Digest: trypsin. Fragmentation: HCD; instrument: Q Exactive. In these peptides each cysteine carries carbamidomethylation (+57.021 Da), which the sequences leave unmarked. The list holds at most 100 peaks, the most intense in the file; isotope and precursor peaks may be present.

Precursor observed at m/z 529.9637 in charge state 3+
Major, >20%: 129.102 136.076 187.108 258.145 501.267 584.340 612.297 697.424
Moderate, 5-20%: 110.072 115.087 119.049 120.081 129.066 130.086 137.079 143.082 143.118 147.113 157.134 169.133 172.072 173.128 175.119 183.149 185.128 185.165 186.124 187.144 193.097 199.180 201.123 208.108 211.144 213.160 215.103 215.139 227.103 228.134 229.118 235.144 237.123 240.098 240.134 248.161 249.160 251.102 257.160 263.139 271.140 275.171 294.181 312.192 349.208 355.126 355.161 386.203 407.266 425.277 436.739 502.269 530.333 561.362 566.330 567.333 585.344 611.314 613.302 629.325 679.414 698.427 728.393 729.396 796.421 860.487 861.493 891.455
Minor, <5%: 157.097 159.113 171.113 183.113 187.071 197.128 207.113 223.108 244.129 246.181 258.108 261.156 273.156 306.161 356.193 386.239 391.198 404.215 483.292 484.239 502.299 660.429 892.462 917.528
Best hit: SGKPLTIYVQPEQK
How sure: almost certain, 99%
Formula: C72H118N18O22
Theoretical neutral mass: 1586.8668 Da
Error: +1.5 ppm
Bonds covered: 10 of 13
Stretches of unproven order: S1-K3, P4-L5
Peak labels:
  147.113 y1
  275.171 y2
  404.215 y3
  501.267 y4
  629.325 y5
  728.393 y6
  891.455 y7
  273.156 b3
  483.292 b5
  584.340 b6
  697.424 b7
  860.487 b8
  129.102 y1-18
  130.086 y1-17
  257.160 y2-18
  258.145 y2-17
  386.203 y3-18
  484.239 y4-17
  611.314 y5-18
  612.297 y5-17
  306.161 y5-18^2
  566.330 b6-18
  679.414 b7-18
  183.149 internal PL-28
  186.124 internal GK
  187.144 internal LT-28
  197.128 internal LT-18
  211.144 internal PL
  215.139 internal LT
  227.103 internal PE
  228.134 internal VQ
  235.144 internal YV-28
  240.098 internal EQ-18
  258.108 internal EQ
  263.139 internal YV
  294.181 internal PLT-18
  312.192 internal PLT
  355.161 internal QPE
  391.198 internal YVQ
  425.277 internal PLTI
  136.076 Y immonium
  137.079 Y immonium 13C
  502.269 y4 13C
  567.333 b6-18 13C
  585.344 b6 13C
  613.302 y5-17 13C
  698.427 b7 13C
  729.396 y6 13C
  861.493 b8 13C
  892.462 y7 13C